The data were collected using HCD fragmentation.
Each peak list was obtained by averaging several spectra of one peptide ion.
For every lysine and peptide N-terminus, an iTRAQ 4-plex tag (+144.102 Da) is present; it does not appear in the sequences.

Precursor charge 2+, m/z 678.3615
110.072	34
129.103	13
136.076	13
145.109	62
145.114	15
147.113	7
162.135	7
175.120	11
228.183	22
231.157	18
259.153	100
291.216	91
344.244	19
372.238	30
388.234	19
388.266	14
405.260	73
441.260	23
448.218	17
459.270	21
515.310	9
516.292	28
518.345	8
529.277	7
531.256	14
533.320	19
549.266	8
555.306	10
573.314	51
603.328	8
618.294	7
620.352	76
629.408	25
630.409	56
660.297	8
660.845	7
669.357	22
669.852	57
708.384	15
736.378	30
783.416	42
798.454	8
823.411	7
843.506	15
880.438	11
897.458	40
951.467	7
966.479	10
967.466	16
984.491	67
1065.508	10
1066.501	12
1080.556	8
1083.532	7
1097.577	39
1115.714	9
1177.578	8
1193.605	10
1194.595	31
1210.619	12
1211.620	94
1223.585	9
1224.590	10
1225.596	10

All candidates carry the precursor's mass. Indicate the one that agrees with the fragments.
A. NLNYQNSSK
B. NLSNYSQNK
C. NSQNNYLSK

Answer: B
Per candidate, the matched b and y ions number 6 for A, 16 for B and 4 for C.

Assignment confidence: high
Matched peaks: 136.076 [immonium Y] | 145.109 [intact tag] | 231.157 [a_1] | 259.153 [b_1] | 291.216 [y_1] | 344.244 [a_2] | 372.238 [b_2] | 388.234 [y_2-17] | 405.260 [y_2] | 441.260 [b_3-18] | 459.270 [b_3] | 515.310 [y_3-18] | 516.292 [y_3-17] | 533.320 [y_3] | 555.306 [b_4-18] | 573.314 [b_4] | 603.328 [y_4-17] | 620.352 [y_4] | 669.357 [precursor-18^2+] | 669.852 [precursor-17^2+] | 708.384 [a_5] | 736.378 [b_5] | 783.416 [y_5] | 823.411 [b_6] | 880.438 [y_6-17] | 897.458 [y_6] | 951.467 [b_7] | 966.479 [y_7-18] | 967.466 [y_7-17] | 984.491 [y_7] | 1065.508 [b_8] | 1066.501 [b_8 M+1] | 1080.556 [y_8-17] | 1097.577 [y_8]